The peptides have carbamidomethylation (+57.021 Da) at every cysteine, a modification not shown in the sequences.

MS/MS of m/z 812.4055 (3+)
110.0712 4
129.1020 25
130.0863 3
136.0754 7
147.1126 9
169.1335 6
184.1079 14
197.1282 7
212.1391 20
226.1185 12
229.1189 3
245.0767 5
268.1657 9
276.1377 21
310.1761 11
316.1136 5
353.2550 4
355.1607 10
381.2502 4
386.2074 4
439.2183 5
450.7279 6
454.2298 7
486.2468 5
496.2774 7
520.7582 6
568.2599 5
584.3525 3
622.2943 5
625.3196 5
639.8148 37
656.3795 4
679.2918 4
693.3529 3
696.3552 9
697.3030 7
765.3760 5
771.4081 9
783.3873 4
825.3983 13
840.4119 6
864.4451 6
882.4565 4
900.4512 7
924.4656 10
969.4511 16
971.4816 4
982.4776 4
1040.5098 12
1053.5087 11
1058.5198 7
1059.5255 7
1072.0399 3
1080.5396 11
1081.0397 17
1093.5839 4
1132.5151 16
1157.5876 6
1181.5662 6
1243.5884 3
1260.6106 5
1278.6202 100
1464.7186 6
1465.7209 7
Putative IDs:
1. M[+15.9949]KPVALDEASVPQEVKEEEYK: confident
Formula: C106H171N25O38S; Precursor mass error: +0.4 ppm; Share of listed intensity explained: 83%; Bonds covered: 17 of 20; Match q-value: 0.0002; From protein: Elongation factor Ts (tsf, A0AAD1BI84); Observed mass: 2434.195 Da; Stretches of unproven order: M1-K2, P3-V4, A5-L6
Assigned peaks: 1278.6202 (y10) | 639.8148 (y10 2+) | 129.1020 (y1-H2O) | 276.1377 (b2) | 212.1391 (b2-CH4SO) | 1081.0397 (y19 2+ iso1) | 825.3983 (y6) | 1040.5098 (b10-H2O) | 226.1185 (internal PQ) | 310.1761 (y2) | 1080.5396 (y19 2+) | 1053.5087 (y8) | 355.1607 (internal PQE) | 924.4656 (y7) | 268.1657 (internal PVA) | 147.1126 (y1) | 771.4081 (b7) | 454.2298 (internal VPQE) | 697.3030 (y5) | 197.1282 (internal PV) | 1059.5255 (b10 iso1) | 1058.5198 (b10) | 496.2774 (internal PVALD) | 136.0754 (imm(Y)) | 900.4512 (b8) | 1465.7209 (y12 iso1) | 169.1335 (internal PV-CO) | 1157.5876 (b11) | 520.7582 (b10-H2O 2+) | 1181.5662 (y9) | 1464.7186 (y12) | 450.7279 (b8 2+) | 316.1136 (internal DEA) | 1260.6106 (y10-H2O) | 486.2468 (b9 2+) | 245.0767 (internal DE) | 568.2599 (y4) | 439.2183 (y3) | 625.3196 (internal PVALDE) | 982.4776 (y17 2+) | 381.2502 (internal PVAL) | 656.3795 (b6) | 971.4816 (b9) | 386.2074 (b7 2+) | 679.2918 (y5-H2O) | 1093.5839 (b11-CH4SO) | 229.1189 (internal LD) | 130.0863 (y1-NH3)

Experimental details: Species sampled: Prevotella intermedia ATCC 25611 = DSM 20706. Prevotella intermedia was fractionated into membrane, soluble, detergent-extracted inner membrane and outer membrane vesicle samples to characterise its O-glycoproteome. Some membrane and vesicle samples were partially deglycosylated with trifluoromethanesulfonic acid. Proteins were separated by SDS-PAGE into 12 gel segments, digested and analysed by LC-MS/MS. The sample: strain: ATCC 25611. Protease used: trypsin. Which instrument? Orbitrap Fusion Lumos.